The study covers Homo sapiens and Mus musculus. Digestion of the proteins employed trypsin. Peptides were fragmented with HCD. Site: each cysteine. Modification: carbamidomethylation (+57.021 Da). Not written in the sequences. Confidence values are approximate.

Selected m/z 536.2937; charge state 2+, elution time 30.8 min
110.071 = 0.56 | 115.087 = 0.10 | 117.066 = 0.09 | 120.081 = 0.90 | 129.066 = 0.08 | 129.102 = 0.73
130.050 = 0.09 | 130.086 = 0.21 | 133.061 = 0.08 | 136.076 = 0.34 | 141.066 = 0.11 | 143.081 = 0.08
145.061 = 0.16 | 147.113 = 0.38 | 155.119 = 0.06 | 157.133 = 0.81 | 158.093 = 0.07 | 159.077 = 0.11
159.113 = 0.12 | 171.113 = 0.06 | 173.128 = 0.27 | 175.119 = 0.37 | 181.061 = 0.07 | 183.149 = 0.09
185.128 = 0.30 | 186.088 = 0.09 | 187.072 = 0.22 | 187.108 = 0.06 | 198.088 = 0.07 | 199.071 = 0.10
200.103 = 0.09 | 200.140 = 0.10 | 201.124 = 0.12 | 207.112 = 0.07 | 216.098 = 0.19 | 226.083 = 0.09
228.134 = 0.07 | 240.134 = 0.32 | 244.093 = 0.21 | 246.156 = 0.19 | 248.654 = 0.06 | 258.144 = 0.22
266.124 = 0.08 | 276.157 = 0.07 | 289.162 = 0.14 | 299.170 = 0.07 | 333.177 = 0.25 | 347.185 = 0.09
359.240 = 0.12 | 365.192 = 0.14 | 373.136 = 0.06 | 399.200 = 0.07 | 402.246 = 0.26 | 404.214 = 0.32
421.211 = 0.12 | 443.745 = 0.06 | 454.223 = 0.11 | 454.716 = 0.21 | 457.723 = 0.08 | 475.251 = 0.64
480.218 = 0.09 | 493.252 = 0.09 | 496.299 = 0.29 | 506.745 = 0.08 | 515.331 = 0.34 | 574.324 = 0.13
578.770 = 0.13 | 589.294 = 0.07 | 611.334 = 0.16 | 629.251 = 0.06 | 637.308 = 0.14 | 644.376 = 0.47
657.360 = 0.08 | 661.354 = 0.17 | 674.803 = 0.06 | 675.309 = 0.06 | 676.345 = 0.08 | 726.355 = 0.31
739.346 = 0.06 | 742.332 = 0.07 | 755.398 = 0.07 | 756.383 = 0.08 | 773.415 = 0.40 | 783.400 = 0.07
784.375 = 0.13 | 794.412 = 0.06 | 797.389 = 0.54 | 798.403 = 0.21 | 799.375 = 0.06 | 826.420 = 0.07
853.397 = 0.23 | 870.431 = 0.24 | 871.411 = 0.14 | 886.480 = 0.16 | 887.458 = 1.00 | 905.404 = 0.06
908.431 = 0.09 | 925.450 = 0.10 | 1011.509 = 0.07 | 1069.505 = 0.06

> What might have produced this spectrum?
ALNEEIINR
Est. probability: 99%

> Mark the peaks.
157.133 a2
158.093 y1-NH3
175.119 y1
185.128 b2
289.162 y2
299.170 b3
373.136 int. NEE
402.246 y3
515.331 y4
644.376 y5
755.398 y6-H2O
756.383 y6-NH3
773.415 y6
870.431 y7-NH3
887.458 y7

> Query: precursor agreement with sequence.
The error is +0.8 ppm relative to the theoretical m/z of 536.2933.

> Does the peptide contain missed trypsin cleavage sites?
Missed cleavages: none.

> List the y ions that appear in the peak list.
y1, y2, y3, y4, y5, y6 and y7.

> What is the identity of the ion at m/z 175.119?
The annotation at m/z 175.119 is y1, which stands for the last residue (R), charge 1+.